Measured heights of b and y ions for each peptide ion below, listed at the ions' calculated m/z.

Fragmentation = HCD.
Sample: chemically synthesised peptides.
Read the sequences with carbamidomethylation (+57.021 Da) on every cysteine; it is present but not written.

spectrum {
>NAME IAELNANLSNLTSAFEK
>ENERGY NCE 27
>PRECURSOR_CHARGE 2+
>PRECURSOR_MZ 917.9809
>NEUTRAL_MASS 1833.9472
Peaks
{147.113, 60} <y1>
{185.128, 390} <b2>
{276.155, 120} <y2>
{314.171, 700} <b3>
{423.224, 240} <y3>
{427.255, 160} <b4>
{494.261, 130} <y4>
{541.298, 100} <b5>
{581.293, 270} <y5>
{612.335, 150} <b6>
{682.341, 300} <y6>
{704.857, 20} <y13(2+)>
{726.378, 110} <b7>
{761.399, 80} <y14(2+)>
{795.425, 150} <y7>
{825.920, 40} <y15(2+)>
{839.462, 120} <b8>
{861.439, 40} <y16(2+)>
{909.468, 430} <y8>
{926.494, 20} <b9>
{996.500, 1000} <y9>
{1040.537, 30} <b10>
{1109.584, 480} <y10>
{1153.621, 50} <b11>
{1223.627, 890} <y11>
{1254.669, 20} <b12>
{1294.664, 600} <y12>
{1408.707, 680} <y13>
{1412.738, 20} <b14>
{1521.791, 180} <y14>
{1650.833, 80} <y15>
{1721.870, 30} <y16>
}

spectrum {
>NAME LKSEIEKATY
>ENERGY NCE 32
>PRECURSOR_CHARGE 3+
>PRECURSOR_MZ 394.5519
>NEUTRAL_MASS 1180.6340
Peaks
{182.081, 1000} <y1>
{229.634, 50} <b4(2+)>
{242.186, 380} <b2>
{283.129, 260} <y2>
{329.218, 110} <b3>
{354.166, 40} <y3>
{362.697, 10} <y6(2+)>
{450.263, 30} <b8(2+)>
{458.261, 400} <b4>
{482.261, 400} <y4>
{500.787, 20} <b9(2+)>
{534.782, 130} <y9(2+)>
{571.345, 70} <b5>
{611.304, 410} <y5>
{700.388, 70} <b6>
{724.388, 50} <y6>
{828.483, 30} <b7>
{853.430, 10} <y7>
{940.462, 30} <y8>
}

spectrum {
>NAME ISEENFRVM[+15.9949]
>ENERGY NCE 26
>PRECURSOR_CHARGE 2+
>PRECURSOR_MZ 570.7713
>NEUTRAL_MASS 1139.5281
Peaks
{166.053, 170} <y1>
{201.123, 370} <b2>
{265.122, 200} <y2>
{330.166, 60} <b3>
{341.671, 30} <y5(2+)>
{406.192, 20} <y6(2+)>
{421.223, 310} <y3>
{438.714, 20} <b7(2+)>
{459.209, 90} <b4>
{470.713, 140} <y7(2+)>
{488.248, 10} <b8(2+)>
{514.229, 240} <y8(2+)>
{568.291, 280} <y4>
{573.251, 40} <b5>
{682.334, 500} <y5>
{720.320, 20} <b6>
{811.377, 570} <y6>
{876.421, 150} <b7>
{940.419, 770} <y7>
{975.489, 100} <b8>
{1027.451, 1000} <y8>
}

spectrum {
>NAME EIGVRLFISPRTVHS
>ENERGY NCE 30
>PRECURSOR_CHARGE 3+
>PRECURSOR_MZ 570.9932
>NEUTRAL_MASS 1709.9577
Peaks
{106.050, 40} <y1>
{243.109, 80} <y2>
{243.134, 40} <b2>
{348.693, 30} <y6(2+)>
{392.209, 30} <y7(2+)>
{408.242, 10} <b7(2+)>
{555.325, 20} <b5>
{578.827, 10} <y10(2+)>
{634.877, 10} <b11(2+)>
{668.409, 40} <b6>
{685.401, 60} <b12(2+)>
{696.379, 80} <y6>
{734.923, 1000} <y13(2+)>
{783.411, 70} <y7>
{791.465, 40} <y14(2+)>
{803.465, 80} <b14(2+)>
{815.477, 40} <b7>
{928.561, 20} <b8>
}

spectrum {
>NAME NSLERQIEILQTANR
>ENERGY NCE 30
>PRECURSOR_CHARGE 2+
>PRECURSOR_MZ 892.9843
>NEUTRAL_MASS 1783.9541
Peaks
{175.119, 941} <y1>
{202.082, 118} <b2>
{289.162, 118} <y2>
{360.199, 118} <y3>
{444.209, 118} <b4>
{461.247, 353} <y4>
{542.293, 118} <b9(2+)>
{589.305, 177} <y5>
{600.310, 353} <b5>
{662.865, 118} <b11(2+)>
{671.383, 1000} <y11(2+)>
{702.389, 412} <y6>
{815.473, 647} <y7>
{841.453, 118} <b7>
{944.516, 412} <y8>
{970.495, 647} <b8>
{1057.600, 471} <y9>
{1083.579, 412} <b9>
{1185.659, 412} <y10>
{1196.663, 235} <b10>
{1324.722, 353} <b11>
}